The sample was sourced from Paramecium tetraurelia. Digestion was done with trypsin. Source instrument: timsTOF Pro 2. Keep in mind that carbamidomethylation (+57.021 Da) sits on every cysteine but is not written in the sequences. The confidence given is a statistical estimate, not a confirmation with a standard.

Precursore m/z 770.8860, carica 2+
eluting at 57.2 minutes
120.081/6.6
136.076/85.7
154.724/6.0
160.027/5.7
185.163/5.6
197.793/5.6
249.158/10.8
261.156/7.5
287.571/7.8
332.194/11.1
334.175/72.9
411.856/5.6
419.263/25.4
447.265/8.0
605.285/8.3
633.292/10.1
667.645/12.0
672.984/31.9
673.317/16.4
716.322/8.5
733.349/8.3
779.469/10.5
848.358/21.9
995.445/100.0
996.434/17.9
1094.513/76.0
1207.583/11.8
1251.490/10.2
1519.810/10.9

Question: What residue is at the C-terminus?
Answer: K, lysine.

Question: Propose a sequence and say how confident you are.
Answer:
- IGYIVFDQASDANK 0.99

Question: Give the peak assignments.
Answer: 995.45 y9 | 136.08 Y immonium | 1094.51 y10 | 334.18 b3 | 419.26 a4 | 1207.58 y11 | 332.19 y3 | 716.32 y7-NH3 | 605.29 y6 | 733.35 y7 | 447.27 b4 | 261.16 y2 | 120.08 F immonium

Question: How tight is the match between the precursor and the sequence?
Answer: The mass error is +0.3 ppm, as the calculated m/z is 770.8857.

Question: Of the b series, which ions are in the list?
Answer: b3 and b4.

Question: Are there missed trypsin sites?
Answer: No missed sites.

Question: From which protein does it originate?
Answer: Polyadenylate-binding protein (GSPATT00036448001, A0CA51), residues 391 to 404; it is shared, with other genes numbering 2.